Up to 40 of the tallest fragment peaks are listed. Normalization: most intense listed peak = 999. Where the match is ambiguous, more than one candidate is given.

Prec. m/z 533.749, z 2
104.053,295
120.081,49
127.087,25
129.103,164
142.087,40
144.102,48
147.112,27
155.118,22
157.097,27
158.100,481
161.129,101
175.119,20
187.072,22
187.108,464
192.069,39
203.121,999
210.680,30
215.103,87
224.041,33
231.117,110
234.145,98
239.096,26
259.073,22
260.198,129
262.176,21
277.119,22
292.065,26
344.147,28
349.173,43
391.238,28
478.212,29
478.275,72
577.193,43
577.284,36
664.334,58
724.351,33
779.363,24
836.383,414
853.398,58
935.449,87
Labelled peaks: none
Possible sequences: no peptide assigned
Observed mass: 1065.483 Da

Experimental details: The biological material was derived from Bacillus subtilis subsp. subtilis str. 168. Sample details: strain: 168. enzyme=trypsin. The mass spectrometer used for acquisition was Q Exactive.